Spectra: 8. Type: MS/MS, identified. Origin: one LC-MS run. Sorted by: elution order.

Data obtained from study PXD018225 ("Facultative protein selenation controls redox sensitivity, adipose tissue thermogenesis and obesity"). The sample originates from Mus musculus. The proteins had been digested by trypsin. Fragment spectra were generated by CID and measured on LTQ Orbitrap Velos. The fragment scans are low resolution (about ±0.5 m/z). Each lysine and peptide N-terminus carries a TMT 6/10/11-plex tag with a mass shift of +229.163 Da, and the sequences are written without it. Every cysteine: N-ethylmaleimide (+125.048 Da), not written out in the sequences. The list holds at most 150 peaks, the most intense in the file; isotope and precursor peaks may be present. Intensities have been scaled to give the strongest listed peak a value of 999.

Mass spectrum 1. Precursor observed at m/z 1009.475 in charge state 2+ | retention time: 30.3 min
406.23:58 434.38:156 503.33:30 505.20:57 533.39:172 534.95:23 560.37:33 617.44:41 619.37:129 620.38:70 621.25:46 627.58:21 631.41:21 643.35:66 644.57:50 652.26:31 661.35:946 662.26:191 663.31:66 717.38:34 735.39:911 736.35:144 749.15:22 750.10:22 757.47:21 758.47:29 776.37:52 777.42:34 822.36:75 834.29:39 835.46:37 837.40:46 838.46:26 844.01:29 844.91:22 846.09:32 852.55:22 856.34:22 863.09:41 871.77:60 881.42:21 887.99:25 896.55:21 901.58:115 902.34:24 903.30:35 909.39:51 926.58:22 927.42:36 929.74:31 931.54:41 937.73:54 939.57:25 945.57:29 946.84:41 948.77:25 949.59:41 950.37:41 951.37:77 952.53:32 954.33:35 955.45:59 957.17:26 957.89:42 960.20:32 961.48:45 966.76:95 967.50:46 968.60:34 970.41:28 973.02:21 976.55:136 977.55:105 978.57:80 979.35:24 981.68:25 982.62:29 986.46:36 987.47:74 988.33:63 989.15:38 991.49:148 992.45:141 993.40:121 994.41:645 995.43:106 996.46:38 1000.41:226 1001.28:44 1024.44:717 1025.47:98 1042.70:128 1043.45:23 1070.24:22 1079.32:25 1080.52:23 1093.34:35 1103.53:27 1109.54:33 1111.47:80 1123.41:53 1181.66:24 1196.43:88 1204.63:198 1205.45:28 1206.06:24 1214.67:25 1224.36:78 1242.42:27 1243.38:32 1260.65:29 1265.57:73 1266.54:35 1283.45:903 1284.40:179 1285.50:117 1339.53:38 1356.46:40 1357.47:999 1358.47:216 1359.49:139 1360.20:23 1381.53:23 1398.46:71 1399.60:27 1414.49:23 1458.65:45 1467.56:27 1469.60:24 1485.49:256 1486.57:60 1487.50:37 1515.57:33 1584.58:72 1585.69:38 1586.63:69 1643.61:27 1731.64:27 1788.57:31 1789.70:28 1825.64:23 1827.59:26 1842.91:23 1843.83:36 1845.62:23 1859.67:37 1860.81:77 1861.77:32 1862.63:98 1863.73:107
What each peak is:
* 503.33 = y5
* 560.37 = y6
* 661.35 = y7
* 776.37 = y8
* 994.41 = y10
* 1109.54 = y11
* 1196.43 = y12
* 1283.45 = y13
* 1398.46 = y14
* 1485.49 = y15
* 1584.58 = y16
* 1731.64 = y17
* 434.38 = b2
* 533.39 = b3
* 735.39 = b5
* 822.36 = b6
* 909.39 = b7
* 1024.44 = b8
* 1111.47 = b9
* 1242.42 = b10
* 1357.47 = b11
* 1458.65 = b12
* 1515.57 = b13
* 1586.63 = b14
* 1643.61 = b15
* 1843.83 = b17
* 643.35 = y7-18
* 976.55 = y10-18
* 1265.57 = y13-18
* 1381.53 = y14-17
* 1467.56 = y15-18
* 717.38 = b5-18
* 1339.53 = b11-18
* 406.23 = a2
* 881.42 = a7
* 1000.41 = parent-18^2+
* 662.26 = y7 iso1
* 736.35 = b5 iso1
* 977.55 = y10-18 iso1
* 995.43 = y10 iso1
* 1025.47 = b8 iso1
* 1284.40 = y13 iso1
* 1358.47 = b11 iso1
* 1399.60 = y14 iso1
* 1486.57 = y15 iso1
* 1585.69 = y16 iso1
Call: GFVSDSSDSMDTGAGSIR
Estimated probability: 99%
Formula: C79[13C]4H133N22[15N]O33S
Monoisotopic mass: 2016.9261 Da
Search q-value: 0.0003

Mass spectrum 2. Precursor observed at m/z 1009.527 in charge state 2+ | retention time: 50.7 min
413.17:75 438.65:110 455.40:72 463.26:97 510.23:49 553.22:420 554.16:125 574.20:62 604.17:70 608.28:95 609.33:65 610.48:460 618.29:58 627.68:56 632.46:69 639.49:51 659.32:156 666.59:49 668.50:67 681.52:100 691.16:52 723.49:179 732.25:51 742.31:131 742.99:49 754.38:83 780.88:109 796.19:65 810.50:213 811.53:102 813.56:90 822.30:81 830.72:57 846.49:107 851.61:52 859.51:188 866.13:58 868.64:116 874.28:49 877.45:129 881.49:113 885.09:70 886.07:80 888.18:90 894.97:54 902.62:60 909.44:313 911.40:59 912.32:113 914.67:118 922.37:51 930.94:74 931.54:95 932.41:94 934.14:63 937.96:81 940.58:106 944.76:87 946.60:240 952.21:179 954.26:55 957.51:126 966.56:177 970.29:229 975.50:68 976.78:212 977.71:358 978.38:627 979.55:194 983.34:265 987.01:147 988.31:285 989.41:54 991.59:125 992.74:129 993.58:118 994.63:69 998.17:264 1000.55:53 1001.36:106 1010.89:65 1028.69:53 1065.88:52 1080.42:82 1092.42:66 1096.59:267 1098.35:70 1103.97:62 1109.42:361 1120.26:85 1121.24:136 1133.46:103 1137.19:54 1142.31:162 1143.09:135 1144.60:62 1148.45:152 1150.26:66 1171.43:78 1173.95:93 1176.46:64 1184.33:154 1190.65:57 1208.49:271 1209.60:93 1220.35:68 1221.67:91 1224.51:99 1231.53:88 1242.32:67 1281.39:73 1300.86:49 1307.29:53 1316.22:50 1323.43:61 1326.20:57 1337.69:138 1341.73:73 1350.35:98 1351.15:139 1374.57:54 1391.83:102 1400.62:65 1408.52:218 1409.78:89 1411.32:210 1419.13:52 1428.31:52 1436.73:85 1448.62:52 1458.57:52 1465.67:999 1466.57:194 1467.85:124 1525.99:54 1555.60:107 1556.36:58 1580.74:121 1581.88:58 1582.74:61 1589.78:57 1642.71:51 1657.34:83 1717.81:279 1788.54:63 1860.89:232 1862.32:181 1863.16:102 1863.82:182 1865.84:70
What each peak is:
* 463.26 = y2
* 723.49 = y4
* 881.49 = y6
* 1109.42 = y7
* 1208.49 = y8
* 1337.69 = y9
* 1465.67 = y11
* 1580.74 = y12
* 1717.81 = y13
* 859.51 = y13^2+
* 553.22 = b3
* 681.52 = b5
* 810.50 = b6
* 909.44 = b7
* 1224.51 = b9
* 1555.60 = b12
* 1642.71 = b13
* 1092.42 = y7-17
* 1190.65 = y8-18
* 1448.62 = y11-17
* 610.48 = y3 or b4
* 1408.52 = b11 or y10
* 1000.55 = parent-18^2+
* 554.16 = b3 iso1
* 811.53 = b6 iso1
* 1209.60 = y8 iso1
* 1466.57 = y11 iso1
* 1581.88 = y12 iso1
Call: AHDGAEVCSAIFSK
Estimated probability: 99%
Formula: C83[13C]8H142N20[15N]2O27S
Monoisotopic mass: 2017.0345 Da
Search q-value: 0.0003

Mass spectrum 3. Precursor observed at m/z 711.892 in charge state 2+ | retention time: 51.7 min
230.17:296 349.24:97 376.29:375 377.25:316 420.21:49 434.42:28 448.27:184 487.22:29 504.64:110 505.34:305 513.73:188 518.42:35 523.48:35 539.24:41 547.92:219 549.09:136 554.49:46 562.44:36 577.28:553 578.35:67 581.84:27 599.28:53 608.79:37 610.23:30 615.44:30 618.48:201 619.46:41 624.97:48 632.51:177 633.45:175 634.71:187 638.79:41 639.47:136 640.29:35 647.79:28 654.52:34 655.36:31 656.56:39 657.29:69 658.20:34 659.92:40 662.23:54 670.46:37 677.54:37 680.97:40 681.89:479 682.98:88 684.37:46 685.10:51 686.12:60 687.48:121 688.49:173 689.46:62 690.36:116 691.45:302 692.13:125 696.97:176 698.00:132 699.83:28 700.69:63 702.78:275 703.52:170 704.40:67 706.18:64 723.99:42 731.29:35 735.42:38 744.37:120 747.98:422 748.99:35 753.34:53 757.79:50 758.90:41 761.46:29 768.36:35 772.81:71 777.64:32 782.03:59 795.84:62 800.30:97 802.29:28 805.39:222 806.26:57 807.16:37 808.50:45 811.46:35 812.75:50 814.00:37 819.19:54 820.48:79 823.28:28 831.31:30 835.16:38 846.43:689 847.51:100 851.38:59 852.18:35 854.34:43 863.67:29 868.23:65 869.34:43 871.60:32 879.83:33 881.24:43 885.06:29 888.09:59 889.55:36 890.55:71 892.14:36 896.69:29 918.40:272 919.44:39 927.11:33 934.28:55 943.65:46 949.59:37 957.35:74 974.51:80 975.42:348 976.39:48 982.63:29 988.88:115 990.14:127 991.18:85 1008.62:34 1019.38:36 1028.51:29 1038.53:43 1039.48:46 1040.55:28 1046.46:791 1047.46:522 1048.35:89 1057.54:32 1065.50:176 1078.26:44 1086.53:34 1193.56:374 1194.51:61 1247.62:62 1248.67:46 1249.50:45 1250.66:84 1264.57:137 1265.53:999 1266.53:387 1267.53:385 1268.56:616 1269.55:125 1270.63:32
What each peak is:
* 376.29 = y1
* 505.34 = y2
* 618.48 = y3
* 846.43 = y4
* 975.42 = y5
* 1046.46 = y6
* 448.27 = b2
* 577.28 = b3
* 805.39 = b4
* 918.40 = b5
* 1028.51 = y6-18
* 349.24 = a1
* 420.21 = a2
* 702.78 = parent-18^2+
* 578.35 = b3 iso1
* 619.46 = y3 iso1
* 806.26 = b4 iso1
* 847.51 = y4 iso1
* 919.44 = b5 iso1
* 976.39 = y5 iso1
Call: FAECLEK
Estimated probability: 99%
Formula: C59[13C]8H105N11[15N]2O18S
Monoisotopic mass: 1421.7630 Da
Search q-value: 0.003

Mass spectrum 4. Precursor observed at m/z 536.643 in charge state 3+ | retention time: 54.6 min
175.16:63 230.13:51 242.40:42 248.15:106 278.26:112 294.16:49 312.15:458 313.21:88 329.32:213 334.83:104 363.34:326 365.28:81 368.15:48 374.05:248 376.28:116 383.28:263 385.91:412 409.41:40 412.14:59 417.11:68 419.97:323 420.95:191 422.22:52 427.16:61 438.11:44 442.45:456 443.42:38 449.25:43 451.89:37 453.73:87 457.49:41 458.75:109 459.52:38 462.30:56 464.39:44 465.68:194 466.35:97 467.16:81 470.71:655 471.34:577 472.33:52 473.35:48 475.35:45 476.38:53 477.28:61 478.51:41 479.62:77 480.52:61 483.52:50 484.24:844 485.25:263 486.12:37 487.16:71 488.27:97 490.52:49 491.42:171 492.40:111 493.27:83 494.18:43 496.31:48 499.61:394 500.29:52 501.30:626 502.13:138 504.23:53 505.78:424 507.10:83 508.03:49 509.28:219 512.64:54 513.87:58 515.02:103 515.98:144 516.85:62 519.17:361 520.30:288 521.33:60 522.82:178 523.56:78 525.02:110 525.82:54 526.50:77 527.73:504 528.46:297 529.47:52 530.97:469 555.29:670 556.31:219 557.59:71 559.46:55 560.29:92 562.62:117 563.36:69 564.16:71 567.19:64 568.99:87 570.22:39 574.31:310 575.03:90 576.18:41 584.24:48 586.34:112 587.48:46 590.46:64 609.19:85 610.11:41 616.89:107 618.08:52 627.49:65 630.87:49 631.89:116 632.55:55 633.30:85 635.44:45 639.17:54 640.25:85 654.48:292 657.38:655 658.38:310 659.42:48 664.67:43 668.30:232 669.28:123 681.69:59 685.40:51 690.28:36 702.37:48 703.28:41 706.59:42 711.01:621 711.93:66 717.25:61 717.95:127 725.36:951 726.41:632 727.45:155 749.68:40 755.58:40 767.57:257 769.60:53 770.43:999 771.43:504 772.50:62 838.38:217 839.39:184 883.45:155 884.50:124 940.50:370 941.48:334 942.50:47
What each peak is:
* 175.16 = y1
* 312.15 = y2
* 427.16 = y3
* 484.24 = y4
* 555.29 = y5
* 278.26 = y5^2+
* 668.30 = y6
* 334.83 = y6^2+
* 725.36 = y7
* 363.34 = y7^2+
* 838.38 = y8
* 419.97 = y8^2+
* 568.99 = y11^2+
* 586.34 = b3
* 657.38 = b4
* 770.43 = b5
* 883.45 = b6
* 442.45 = b6^2+
* 940.50 = b7
* 470.71 = b7^2+
* 527.73 = b8^2+
* 530.97 = parent-18^3+
* 485.25 = y4 iso1
* 556.31 = y5 iso1
* 587.48 = b3 iso1
* 658.38 = b4 iso1
* 669.28 = y6 iso1
* 771.43 = b5 iso1
Call: ELNALIGLAGDHR
Estimated probability: 99%
Formula: C67[13C]4H119N20[15N]O21
Monoisotopic mass: 1606.8994 Da
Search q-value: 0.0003

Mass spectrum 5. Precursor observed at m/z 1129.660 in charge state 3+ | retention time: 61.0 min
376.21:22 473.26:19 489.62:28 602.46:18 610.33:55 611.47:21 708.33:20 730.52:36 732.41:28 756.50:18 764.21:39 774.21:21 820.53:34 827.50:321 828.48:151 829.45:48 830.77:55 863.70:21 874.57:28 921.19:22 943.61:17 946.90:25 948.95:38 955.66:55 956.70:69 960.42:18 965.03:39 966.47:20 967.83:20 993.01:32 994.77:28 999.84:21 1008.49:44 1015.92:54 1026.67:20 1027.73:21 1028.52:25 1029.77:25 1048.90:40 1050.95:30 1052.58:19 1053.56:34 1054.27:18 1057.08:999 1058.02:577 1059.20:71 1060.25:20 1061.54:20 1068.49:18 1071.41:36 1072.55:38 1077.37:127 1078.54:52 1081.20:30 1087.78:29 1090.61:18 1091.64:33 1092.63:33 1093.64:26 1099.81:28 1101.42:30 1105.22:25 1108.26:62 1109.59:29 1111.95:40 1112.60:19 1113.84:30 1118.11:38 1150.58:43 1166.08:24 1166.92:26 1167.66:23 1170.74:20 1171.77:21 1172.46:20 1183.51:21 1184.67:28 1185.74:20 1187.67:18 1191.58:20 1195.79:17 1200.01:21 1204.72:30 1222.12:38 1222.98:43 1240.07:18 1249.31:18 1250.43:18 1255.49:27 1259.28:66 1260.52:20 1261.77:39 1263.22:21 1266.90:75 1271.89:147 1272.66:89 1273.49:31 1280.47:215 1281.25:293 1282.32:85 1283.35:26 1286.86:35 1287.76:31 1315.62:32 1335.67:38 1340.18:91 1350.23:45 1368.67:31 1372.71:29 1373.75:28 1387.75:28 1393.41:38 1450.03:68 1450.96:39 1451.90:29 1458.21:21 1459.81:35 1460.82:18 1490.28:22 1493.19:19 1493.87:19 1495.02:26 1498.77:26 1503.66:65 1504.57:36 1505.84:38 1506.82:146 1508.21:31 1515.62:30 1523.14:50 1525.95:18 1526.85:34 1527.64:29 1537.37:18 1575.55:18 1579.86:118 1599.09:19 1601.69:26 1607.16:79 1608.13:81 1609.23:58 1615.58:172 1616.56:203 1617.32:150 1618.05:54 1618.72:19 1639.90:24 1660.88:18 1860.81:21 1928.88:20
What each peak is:
* 376.21 = y1
* 827.50 = y6
* 1184.67 = y7
* 1459.81 = y10
* 874.57 = y13^2+
* 1057.08 = b5
* 1170.74 = b6
* 1526.85 = b8
* 1639.90 = b9
* 1506.82 = b21^2+
* 1271.89 = b16-18^2+
* 828.48 = y6 iso1
* 1058.02 = b5 iso1
* 1185.74 = y7 iso1
* 1460.82 = y10 iso1
Call: LKENINCQLSNSSSTKPGALLK
Estimated probability: 99%
Formula: C137[13C]16H260N34[15N]4O44S
Monoisotopic mass: 3385.9415 Da
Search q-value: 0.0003

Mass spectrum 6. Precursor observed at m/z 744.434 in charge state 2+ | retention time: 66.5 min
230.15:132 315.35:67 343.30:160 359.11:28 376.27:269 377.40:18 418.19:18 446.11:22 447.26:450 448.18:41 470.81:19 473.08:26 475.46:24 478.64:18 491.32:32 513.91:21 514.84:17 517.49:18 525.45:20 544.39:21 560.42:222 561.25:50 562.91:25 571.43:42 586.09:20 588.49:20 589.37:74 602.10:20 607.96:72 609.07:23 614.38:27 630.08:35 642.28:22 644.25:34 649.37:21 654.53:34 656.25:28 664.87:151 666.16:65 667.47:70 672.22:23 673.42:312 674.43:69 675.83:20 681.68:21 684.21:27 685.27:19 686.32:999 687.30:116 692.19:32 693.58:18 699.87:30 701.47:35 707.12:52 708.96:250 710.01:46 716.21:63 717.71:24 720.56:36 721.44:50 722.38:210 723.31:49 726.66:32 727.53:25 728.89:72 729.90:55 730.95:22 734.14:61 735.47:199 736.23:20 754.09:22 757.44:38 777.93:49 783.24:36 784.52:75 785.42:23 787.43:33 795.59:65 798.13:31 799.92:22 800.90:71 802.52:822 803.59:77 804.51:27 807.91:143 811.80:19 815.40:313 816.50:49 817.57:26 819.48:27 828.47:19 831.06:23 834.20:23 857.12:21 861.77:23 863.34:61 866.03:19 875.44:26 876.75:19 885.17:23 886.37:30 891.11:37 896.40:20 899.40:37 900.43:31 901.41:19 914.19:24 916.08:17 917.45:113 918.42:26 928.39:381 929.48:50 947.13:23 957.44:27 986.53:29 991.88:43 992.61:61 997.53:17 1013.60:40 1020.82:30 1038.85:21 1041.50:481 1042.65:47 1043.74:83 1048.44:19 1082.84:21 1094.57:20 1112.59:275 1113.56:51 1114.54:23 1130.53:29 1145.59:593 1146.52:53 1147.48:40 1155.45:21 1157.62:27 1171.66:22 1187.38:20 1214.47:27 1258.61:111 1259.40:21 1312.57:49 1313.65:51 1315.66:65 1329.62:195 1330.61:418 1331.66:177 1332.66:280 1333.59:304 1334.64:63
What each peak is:
* 376.27 = y1
* 447.26 = y2
* 560.42 = y3
* 673.42 = y4
* 802.52 = y5
* 917.45 = y6
* 1145.59 = y7
* 343.30 = b1
* 686.32 = b3
* 815.40 = b4
* 928.39 = b5
* 1041.50 = b6
* 1112.59 = b7
* 784.52 = y5-18
* 1094.57 = b7-18
* 735.47 = parent-18^2+
* 377.40 = y1 iso1
* 448.18 = y2 iso1
* 561.25 = y3 iso1
* 674.43 = y4 iso1
* 687.30 = b3 iso1
* 803.59 = y5 iso1
* 816.50 = b4 iso1
* 918.42 = y6 iso1
* 929.48 = b5 iso1
* 1042.65 = b6 iso1
* 1113.56 = b7 iso1
* 1146.52 = y7 iso1
Call: ICDELIAK
Estimated probability: 99%
Formula: C61[13C]8H116N12[15N]2O19S
Monoisotopic mass: 1486.8471 Da
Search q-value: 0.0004

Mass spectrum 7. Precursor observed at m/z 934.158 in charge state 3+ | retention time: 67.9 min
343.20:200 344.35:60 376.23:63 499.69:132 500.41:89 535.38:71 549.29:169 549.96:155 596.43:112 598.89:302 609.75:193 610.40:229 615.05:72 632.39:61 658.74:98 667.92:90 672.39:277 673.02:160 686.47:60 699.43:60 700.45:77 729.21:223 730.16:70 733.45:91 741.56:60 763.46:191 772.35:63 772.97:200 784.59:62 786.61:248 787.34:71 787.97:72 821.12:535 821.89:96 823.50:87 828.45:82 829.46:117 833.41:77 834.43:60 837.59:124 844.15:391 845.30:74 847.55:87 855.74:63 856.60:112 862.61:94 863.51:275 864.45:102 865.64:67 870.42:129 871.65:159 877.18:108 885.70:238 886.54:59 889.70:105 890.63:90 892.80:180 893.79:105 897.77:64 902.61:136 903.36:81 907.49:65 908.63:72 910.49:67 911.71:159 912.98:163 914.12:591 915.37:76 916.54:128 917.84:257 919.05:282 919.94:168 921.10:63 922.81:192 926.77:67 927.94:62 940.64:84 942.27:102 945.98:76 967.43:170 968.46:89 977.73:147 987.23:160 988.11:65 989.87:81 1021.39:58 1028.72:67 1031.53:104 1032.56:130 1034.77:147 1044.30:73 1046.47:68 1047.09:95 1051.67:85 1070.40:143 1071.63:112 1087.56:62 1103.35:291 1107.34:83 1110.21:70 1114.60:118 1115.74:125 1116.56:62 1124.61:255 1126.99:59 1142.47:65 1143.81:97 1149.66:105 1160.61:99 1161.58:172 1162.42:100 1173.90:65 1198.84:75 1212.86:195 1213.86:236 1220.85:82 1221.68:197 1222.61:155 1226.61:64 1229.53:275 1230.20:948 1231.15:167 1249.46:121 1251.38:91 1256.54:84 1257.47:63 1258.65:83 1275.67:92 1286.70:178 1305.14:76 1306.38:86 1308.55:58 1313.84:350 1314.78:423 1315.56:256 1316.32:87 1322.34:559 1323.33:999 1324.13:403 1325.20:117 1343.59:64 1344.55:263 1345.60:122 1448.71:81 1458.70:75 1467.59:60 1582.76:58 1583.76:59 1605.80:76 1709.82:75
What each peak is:
* 376.23 = y1
* 632.39 = y3
* 733.45 = y4
* 847.55 = y5
* 1031.53 = y7
* 1160.61 = y8
* 1275.67 = y9
* 772.97 = y11^2+
* 987.23 = y14^2+
* 1051.67 = y15^2+
* 1115.74 = y16^2+
* 1229.53 = y17^2+
* 343.20 = b1
* 699.43 = b3
* 828.45 = b4
* 1070.40 = b6
* 1256.54 = b7
* 763.46 = b9^2+
* 821.12 = b10^2+
* 885.70 = b11^2+
* 977.73 = b13^2+
* 1034.77 = b14^2+
* 829.46 = y5-18
* 942.27 = b12^2+ or b5
* 1257.47 = b7 iso1
Call: LCQENQWLRDELANTQQK
Estimated probability: 99%
Formula: C115[13C]8H196N32[15N]2O38S
Monoisotopic mass: 2799.4380 Da
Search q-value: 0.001

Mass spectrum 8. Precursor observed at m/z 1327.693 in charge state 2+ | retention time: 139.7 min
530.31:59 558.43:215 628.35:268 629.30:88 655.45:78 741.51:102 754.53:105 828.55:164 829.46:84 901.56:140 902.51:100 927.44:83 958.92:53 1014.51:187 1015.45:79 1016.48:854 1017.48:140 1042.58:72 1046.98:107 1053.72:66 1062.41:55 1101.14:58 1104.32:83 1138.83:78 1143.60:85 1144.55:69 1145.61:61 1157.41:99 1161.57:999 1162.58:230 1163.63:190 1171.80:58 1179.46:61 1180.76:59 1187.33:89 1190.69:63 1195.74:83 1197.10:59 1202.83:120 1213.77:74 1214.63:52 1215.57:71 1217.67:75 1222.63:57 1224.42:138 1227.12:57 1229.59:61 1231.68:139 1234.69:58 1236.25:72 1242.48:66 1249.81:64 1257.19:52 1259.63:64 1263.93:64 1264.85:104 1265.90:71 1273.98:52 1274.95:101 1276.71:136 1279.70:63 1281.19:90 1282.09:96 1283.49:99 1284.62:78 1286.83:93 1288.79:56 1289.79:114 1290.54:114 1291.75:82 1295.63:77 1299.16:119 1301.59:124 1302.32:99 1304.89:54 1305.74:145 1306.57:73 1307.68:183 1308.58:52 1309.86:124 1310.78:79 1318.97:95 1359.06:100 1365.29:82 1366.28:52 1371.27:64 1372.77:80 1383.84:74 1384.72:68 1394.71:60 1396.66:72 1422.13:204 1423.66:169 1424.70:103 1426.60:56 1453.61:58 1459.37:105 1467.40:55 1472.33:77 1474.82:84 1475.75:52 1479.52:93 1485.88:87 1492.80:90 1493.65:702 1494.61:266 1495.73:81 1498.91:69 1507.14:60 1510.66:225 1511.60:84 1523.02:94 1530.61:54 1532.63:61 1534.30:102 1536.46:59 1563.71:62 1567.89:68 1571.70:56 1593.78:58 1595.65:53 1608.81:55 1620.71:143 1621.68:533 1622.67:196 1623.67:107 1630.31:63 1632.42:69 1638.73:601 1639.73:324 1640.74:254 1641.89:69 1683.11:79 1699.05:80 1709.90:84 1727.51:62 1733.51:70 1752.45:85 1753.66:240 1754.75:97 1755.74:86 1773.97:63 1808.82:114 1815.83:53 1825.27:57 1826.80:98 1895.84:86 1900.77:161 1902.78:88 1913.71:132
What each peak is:
* 628.35 = y5
* 927.44 = y8
* 1014.51 = y9
* 1161.57 = y10
* 1276.71 = y11
* 1423.66 = y12
* 1510.66 = y13
* 1638.73 = y14
* 1753.66 = y15
* 1900.77 = y16
* 558.43 = b3
* 655.45 = b4
* 754.53 = b5
* 901.56 = b6
* 1016.48 = b7
* 1231.68 = b9
* 1493.65 = b11
* 1826.80 = b14
* 1259.63 = y11-17
* 1620.71 = y14-18
* 1621.68 = y14-17
* 1808.82 = b14-18
* 1895.84 = b15-18
* 530.31 = a3
* 629.30 = y5 iso1
* 902.51 = b6 iso1
* 1015.45 = y9 iso1
* 1017.48 = b7 iso1
* 1162.58 = y10 iso1
* 1424.70 = y12 iso1
* 1494.61 = b11 iso1
* 1511.60 = y13 iso1
* 1622.67 = y14-17 iso1
* 1639.73 = y14 iso1
* 1754.75 = y15 iso1
Call: TLNPVFDQSFDFSVSLPEVQR
Estimated probability: 99%
Formula: C118[13C]4H185N28[15N]O37
Monoisotopic mass: 2653.3591 Da
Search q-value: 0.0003